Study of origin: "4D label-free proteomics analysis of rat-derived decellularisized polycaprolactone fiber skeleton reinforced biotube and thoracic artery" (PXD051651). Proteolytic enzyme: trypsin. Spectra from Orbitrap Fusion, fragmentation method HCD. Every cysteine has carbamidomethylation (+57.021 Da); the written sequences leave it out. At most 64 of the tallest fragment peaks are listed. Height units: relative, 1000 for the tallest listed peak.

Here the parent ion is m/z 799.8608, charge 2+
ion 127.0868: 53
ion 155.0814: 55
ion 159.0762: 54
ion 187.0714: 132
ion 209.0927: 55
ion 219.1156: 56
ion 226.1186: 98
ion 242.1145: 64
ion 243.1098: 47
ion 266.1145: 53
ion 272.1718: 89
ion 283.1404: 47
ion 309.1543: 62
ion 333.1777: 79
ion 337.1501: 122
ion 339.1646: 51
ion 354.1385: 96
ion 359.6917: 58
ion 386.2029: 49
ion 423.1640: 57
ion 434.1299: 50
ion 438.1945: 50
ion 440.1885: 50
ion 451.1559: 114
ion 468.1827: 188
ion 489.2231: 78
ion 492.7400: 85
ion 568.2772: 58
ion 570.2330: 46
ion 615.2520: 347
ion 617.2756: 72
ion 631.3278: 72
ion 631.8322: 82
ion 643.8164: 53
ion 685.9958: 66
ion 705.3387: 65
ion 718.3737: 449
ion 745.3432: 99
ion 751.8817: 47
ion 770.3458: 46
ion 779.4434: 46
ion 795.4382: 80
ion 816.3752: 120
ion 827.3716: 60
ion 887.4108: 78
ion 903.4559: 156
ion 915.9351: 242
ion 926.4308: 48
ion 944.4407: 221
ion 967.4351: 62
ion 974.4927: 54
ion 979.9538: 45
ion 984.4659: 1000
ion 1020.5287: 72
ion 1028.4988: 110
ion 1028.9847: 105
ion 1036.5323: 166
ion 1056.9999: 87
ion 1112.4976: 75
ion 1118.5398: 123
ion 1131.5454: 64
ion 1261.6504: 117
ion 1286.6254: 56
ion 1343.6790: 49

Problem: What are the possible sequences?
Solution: (pyro)-QNQNFPAAQQGCPR
Posterior probability: 99%

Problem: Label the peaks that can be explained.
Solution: 272.1718 = y2, 354.1385 = b3, 440.1885 = a4, 451.1559 = b4-NH3, 468.1827 = b4, 489.2231 = y4, 492.7400 = y9++, 615.2520 = b5, 617.2756 = y5, 745.3432 = y6, 816.3752 = y7, 887.4108 = y8, 967.4351 = y9-NH3, 984.4659 = y9, 1131.5454 = y10

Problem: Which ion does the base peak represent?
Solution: At m/z 984.4659 the ion is y9, which denotes the last 9 residues (PAAQQGCPR), charge 1+.

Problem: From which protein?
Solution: Integrin subunit alpha X (Itgax, A0A8I5ZWP3), residues 134 to 147 (not unique: other genes encoding it, 1).

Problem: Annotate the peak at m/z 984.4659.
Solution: The signal at m/z 984.4659 corresponds to y9, namely the last 9 residues (PAAQQGCPR), charge 1+.

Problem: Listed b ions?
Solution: b3, b4 and b5.